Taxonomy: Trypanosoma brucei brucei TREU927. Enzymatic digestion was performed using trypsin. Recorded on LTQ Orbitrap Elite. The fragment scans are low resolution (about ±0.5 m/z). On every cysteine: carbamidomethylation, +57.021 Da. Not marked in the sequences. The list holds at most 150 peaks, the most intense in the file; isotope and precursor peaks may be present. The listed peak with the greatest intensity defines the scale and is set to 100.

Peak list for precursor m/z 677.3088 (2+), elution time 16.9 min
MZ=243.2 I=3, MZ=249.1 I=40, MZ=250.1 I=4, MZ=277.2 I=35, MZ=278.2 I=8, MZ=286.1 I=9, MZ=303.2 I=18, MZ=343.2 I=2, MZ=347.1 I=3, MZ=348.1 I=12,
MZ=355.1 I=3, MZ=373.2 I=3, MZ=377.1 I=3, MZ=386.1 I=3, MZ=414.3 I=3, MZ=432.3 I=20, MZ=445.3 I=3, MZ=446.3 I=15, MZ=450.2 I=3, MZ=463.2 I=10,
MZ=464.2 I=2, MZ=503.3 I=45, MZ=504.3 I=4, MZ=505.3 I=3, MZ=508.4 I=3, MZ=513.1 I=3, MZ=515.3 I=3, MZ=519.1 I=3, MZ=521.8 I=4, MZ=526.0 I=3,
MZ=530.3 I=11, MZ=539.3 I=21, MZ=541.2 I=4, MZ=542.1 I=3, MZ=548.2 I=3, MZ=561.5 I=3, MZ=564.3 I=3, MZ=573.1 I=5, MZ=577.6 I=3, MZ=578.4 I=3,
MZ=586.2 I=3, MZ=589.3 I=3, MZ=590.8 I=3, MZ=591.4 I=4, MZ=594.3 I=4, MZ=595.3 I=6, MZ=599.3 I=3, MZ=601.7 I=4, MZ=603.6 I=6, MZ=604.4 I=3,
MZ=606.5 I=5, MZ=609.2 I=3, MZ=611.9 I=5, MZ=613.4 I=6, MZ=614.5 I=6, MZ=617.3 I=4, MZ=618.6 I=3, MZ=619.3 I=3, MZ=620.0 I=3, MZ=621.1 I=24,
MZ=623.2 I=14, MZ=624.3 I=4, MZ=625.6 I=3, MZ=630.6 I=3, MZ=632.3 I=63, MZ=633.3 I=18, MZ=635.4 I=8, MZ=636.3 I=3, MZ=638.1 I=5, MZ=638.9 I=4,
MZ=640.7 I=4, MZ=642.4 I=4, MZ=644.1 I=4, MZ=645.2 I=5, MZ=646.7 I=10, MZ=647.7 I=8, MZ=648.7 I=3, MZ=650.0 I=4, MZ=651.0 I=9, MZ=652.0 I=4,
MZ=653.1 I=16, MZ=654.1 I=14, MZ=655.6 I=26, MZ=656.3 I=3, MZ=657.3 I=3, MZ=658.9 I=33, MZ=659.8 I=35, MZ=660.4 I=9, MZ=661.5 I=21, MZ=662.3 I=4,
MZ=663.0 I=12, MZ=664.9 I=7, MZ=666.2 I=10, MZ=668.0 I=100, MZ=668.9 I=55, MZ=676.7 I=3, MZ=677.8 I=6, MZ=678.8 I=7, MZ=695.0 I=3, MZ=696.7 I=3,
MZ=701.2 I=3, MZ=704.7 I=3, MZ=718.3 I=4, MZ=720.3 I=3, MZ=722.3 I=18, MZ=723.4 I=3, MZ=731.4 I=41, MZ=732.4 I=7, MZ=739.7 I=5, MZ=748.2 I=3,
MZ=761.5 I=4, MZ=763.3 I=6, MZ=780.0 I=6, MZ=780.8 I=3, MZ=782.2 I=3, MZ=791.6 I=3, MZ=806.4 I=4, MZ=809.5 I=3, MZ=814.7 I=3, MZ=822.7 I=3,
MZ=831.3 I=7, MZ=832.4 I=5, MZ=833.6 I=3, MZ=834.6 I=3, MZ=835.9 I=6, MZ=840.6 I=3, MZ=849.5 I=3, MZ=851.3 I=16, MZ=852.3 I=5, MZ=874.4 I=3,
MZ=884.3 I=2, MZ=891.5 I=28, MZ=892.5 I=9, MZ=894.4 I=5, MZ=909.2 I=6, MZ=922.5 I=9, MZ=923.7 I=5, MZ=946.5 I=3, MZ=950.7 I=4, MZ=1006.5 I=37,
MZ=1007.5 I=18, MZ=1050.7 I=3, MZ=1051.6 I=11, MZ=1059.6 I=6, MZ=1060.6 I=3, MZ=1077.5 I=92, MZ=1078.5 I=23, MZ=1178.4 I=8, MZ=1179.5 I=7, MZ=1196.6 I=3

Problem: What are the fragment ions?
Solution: 303.2 is y(2); 432.3 is y(3); 503.3 is y(4); 632.3 is y(5); 731.4 is y(6); 891.5 is y(7); 446.3 is y(7)++; 1006.5 is y(8); 1077.5 is y(9); 539.3 is y(9)++; 621.1 is y(10)++; 277.2 is b(2); 348.1 is b(3); 463.2 is b(4); 623.2 is b(5); 722.3 is b(6); 851.3 is b(7); 922.5 is b(8); 1051.6 is b(9); 286.1 is y(2)-NH3; 874.4 is y(7)-NH3; 530.3 is y(9)-H2O++; 445.3 is b(4)-H2O; 249.1 is a(2); 668.0 is p-H2O++; 464.2 is b(4) isotope; 504.3 is y(4) isotope; 624.3 is b(5) isotope; 633.3 is y(5) isotope; 723.4 is b(6) isotope; 732.4 is y(6) isotope; 852.3 is b(7) isotope; 892.5 is y(7) isotope; 923.7 is b(8) isotope; 1007.5 is y(8) isotope; 1078.5 is y(9) isotope

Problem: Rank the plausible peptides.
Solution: {"LYADCVEAEQR": "very high"}

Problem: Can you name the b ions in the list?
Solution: b2, b3, b4, b5, b6, b7, b8 and b9.

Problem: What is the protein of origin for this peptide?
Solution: Uncharacterized protein (30J2.20, Q585V6), residues 97 to 107.